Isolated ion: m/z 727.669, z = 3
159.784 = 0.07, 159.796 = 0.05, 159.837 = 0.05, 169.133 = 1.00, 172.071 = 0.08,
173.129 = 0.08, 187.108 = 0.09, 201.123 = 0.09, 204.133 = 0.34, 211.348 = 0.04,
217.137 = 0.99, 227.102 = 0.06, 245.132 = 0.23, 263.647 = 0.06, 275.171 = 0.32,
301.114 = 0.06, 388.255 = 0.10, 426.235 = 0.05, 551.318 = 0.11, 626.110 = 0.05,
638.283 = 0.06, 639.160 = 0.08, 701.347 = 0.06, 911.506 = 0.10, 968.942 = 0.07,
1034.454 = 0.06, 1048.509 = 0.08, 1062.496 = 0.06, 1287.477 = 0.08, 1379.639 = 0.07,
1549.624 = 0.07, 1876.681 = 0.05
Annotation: 204.13 -> y2 +GK, 275.17 -> y3 +A, 388.26 -> y4 +I, 551.32 -> y5 +Y, 911.51 -> y9, 1048.51 -> y10 +D[Cation:Na], 1379.64 -> y13 +MSL, 968.94 -> y19++, 1034.45 -> y20++ +M, 245.13 -> b2 +IM, 187.11 -> y2-NH3, 217.14 -> a2, 172.07 -> int NG, 173.13 -> int SL-CO, 201.12 -> int SL, 301.11 -> int NGE
Interpretation: IMNGEADAMSLDGGFVYIAGK, carrying a sodium ion in place of a proton (+21.982 Da) at an undetermined site [0.40] / another sequence or form [0.60]
Neutral mass: 2179.985 Da

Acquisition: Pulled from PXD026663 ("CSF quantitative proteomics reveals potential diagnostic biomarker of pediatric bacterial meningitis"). Sample origin: Homo sapiens. CSF 50 ul, RapigestSF denaturation, DTT reduction, IAM alkylation, overnight trypsin digestion, desalting; nanoLC (EASY-nLC 1000) Q Exactive Plus, 120 min gradient, DDA HCD. Sample details: material: cerebrospinal fluid. Cleaved with trypsin. Charge deconvolution was applied to those fragments whose charge was readable.